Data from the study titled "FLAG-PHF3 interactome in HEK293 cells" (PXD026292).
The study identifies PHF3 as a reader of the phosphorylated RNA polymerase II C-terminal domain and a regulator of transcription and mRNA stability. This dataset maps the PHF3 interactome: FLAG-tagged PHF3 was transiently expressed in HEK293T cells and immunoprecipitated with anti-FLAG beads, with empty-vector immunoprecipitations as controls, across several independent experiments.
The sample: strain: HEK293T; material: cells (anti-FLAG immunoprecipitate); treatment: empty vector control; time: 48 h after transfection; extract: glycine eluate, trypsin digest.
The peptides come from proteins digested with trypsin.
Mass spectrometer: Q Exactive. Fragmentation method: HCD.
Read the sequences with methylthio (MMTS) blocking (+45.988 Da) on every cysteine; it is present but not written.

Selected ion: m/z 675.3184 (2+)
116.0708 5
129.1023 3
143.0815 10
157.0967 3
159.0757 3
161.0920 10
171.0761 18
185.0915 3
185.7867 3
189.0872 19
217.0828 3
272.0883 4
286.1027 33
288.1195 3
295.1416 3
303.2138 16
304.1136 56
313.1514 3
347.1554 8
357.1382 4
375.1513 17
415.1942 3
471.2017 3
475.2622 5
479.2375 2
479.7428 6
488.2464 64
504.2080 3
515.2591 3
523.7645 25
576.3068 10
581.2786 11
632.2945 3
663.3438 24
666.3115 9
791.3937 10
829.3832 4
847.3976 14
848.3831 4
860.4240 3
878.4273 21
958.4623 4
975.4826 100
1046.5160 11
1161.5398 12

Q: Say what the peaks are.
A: 303.2138 [y2] | 475.2622 [y4] | 576.3068 [y5] | 663.3438 [y6] | 791.3937 [y7] | 878.4273 [y8] | 975.4826 [y9] | 488.2464 [y9²⁺] | 1046.5160 [y10] | 523.7645 [y10²⁺] | 1161.5398 [y11] | 581.2786 [y11²⁺] | 189.0872 [b2] | 304.1136 [b3] | 375.1513 [b4] | 129.1023 [y1-H2O] | 860.4240 [y8-H2O] | 958.4623 [y9-NH3] | 479.2375 [y9-H2O²⁺] | 171.0761 [b2-H2O] | 286.1027 [b3-H2O] | 357.1382 [b4-H2O] | 161.0920 [a2] | 347.1554 [a4] | 666.3115 [precursor-H2O²⁺] | 157.0967 [internal PS-CO] | 159.0757 [internal TG] | 185.0915 [internal PS] | 217.0828 [internal TD] | 288.1195 [internal TDA] | 295.1416 [internal PSQ-H2O] | 313.1514 [internal PSQ]

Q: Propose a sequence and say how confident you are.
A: STDAPSQSTGDRK
Probability: 99%

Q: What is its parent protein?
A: Trinucleotide repeat-containing gene 6B protein (TNRC6B, Q9UPQ9), residues 406 to 418.